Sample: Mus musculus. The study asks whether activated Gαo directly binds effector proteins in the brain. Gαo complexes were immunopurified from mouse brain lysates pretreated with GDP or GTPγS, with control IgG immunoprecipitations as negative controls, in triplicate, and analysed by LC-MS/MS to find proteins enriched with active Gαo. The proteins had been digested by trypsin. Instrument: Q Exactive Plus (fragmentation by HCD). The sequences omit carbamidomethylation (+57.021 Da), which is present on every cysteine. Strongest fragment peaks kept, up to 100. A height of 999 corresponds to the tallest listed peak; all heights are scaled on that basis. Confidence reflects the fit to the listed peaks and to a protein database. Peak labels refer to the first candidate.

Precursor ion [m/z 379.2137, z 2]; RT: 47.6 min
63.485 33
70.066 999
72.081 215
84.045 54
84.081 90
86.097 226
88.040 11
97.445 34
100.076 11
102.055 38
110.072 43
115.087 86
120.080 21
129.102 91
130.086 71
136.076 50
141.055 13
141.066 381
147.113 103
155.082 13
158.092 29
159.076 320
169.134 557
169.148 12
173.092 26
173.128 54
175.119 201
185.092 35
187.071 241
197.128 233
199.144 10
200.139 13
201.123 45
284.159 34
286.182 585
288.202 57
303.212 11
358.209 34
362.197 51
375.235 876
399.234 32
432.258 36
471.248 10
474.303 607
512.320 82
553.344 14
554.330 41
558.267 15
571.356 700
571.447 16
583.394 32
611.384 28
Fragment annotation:
* 175.119 = y1 +R
* 288.202 = y2 +L
* 375.235 = y3 +S
* 474.303 = y4 +V
* 571.356 = y5 +P
* 286.182 = y5²⁺
* 187.071 = b2 +AD
* 158.092 = y1-NH3
* 358.209 = y3-NH3
* 553.344 = y5-H2O
* 554.330 = y5-NH3
* 159.076 = a2
* 169.134 = PV-CO internal
* 173.128 = SL-CO internal
* 197.128 = PV internal
* 201.123 = SL internal
* 284.159 = PVS internal
* 70.066 = Imm-P
* 72.081 = Imm-V
* 86.097 = Imm-L/I
* 88.040 = Imm-D
Candidates, best first:
#1 ADPVSLR [99%]
Modifications: none | Calculated mass: 756.4130 Da | Mass error: -0.2 ppm | Share of listed intensity explained: 80% | Backbone bonds with an ion: 5 of 6 | From protein: G protein-regulated inducer of neurite outgrowth 1 (Gprin1, Q3UNH4) | Protein positions: 357-363 | Species: Mus musculus | Observed mass: 756.413 Da